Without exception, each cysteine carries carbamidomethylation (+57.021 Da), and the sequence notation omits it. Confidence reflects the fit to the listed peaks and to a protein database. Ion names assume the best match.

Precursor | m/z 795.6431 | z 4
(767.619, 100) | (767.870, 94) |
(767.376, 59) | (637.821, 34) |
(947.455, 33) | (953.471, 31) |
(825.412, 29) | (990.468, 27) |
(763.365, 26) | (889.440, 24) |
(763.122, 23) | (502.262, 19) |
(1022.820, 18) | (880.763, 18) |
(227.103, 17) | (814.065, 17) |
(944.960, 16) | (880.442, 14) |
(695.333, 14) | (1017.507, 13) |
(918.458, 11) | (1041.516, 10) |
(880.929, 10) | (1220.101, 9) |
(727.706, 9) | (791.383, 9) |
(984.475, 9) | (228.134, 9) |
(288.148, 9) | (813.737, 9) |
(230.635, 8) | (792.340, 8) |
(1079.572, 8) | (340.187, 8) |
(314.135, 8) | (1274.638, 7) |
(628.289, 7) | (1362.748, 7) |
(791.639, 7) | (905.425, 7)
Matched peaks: y3++ +ERR 230.64, y4++ +D 288.15, y8++ 502.26, y12++ 695.33, y14++ +LF 825.41, y15++ +Q 889.44, y17++ +KQ 1017.51, y18+++ +F 727.71, y20++ +EE 1220.10, y20+++ 813.74, y22+++ +SI 880.44, y23+++ +N 918.46, y24+++ +S 947.46, y25+++ +E 990.47, y26+++ +P 1022.82, y26++++ 767.38, b3 +LPE 340.19, b6 +SNS 628.29, b11 1274.64, b11++ 637.82, b16++ 953.47, y15-NH3++ 880.93, b16-NH3++ 944.96, precursor-NH3++++ 791.38, int PE 227.10, int PES 314.14, precursor-NH3++++ isotope 791.64, y20+++ isotope 814.07
Proposed sequence: LPESNSIEEFKQQLFDGVDLVTDDERR
Confidence: confident, 99%
Not ruled out: none in contention
Calculated monoisotopic mass: 3178.5419 Da
Explained intensity: 60%
Species: Psylliodes chrysocephalus

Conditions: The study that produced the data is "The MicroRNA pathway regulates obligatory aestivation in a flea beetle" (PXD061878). The material is from Psylliodes chrysocephalus. Experimental condition: material: whole body, adult females (pool of 4). The peptides come from proteins digested with trypsin. Spectra were acquired by HCD fragmentation; the instrument was Q Exactive.